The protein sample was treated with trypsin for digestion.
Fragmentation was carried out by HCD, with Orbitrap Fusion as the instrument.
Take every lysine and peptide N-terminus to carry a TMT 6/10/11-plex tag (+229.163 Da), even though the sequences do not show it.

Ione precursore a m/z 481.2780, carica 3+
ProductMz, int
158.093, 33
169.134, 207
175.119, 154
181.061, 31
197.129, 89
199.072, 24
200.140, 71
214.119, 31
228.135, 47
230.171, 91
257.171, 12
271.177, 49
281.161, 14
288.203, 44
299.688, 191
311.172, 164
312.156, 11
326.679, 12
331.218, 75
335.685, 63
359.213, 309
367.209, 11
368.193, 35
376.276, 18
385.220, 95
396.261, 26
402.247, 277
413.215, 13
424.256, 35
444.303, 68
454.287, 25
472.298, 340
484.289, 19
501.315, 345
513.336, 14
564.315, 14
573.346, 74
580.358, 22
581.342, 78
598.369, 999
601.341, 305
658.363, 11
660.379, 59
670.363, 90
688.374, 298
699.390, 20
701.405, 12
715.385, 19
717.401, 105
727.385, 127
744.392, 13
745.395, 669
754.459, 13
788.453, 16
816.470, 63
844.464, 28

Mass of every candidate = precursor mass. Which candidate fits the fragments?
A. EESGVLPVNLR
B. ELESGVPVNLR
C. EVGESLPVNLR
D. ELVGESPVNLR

B fits best. b and y ions matched in the spectrum: 8 for A, 13 for B, 8 for C and 9 for D.

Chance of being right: 99%
Explained peaks:
y1: 175.12
y2: 288.20
y3: 402.25
y4: 501.32
y5: 598.37
y5++: 299.69
y7: 754.46
b1: 359.21
b2: 472.30
b3: 601.34
b4: 688.37
b5: 745.40
b6: 844.46
y1-NH3: 158.09
y2-NH3: 271.18
y3-NH3: 385.22
y4-NH3: 484.29
y5-NH3: 581.34
b2-H2O: 454.29
b4-H2O: 670.36
b5-H2O: 727.39
a1: 331.22
a2: 444.30
a3: 573.35
a4: 660.38
a5: 717.40
a6: 816.47
int. VP-CO: 169.13
int. VP: 197.13
int. NL-CO: 200.14
int. VN: 214.12
int. NL: 228.14
int. PVN: 311.17
int. PVNL: 424.26
whole tag: 230.17